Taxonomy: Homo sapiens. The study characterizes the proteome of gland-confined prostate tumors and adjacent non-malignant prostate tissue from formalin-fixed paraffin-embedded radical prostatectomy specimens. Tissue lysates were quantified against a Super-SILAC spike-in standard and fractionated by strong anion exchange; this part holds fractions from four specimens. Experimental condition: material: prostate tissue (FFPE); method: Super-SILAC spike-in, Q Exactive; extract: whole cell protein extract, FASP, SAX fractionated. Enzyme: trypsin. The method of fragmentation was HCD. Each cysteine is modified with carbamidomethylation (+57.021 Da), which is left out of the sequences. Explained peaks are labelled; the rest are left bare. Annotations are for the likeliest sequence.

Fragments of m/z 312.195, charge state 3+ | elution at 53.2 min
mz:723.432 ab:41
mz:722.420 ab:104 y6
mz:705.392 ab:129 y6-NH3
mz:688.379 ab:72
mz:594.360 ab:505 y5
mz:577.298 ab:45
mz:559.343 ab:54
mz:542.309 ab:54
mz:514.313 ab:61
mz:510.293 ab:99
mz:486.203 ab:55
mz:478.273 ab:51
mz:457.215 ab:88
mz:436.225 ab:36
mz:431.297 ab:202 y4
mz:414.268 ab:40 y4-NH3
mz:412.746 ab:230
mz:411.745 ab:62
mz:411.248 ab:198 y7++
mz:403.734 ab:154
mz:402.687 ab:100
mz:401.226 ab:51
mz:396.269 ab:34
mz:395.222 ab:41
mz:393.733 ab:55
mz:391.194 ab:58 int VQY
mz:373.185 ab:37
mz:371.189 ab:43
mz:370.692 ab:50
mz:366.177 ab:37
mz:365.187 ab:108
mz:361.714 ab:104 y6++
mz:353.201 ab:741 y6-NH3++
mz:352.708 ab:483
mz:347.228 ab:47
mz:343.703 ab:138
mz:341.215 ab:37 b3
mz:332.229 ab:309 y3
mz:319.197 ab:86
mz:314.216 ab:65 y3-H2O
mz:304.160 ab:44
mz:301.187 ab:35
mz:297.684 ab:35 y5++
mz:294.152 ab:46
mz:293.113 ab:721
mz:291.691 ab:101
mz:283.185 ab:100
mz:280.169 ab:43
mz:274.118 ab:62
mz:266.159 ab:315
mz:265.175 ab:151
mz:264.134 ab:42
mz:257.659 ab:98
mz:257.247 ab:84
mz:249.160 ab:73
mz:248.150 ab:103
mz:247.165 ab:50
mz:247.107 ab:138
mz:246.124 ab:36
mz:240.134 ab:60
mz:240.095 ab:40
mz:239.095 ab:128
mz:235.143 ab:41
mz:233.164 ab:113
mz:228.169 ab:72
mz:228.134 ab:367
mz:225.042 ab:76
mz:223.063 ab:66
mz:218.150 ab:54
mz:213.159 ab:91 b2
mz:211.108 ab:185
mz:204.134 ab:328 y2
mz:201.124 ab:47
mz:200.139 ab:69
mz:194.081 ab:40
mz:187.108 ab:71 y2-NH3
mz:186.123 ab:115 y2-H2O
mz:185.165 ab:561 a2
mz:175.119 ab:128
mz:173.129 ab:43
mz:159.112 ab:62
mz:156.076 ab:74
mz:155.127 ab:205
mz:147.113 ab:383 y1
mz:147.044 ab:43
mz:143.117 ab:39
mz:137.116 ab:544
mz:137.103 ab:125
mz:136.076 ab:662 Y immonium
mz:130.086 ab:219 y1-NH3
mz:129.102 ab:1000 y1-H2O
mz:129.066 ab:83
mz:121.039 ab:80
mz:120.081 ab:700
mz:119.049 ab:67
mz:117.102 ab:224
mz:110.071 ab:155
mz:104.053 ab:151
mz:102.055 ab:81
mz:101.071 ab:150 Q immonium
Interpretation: LVQYVKGK, probability 99%
Explained intensity: 41%
Bond coverage: 7 of 7
Protein's organism: Homo sapiens
Residues whose order the peaks leave open: none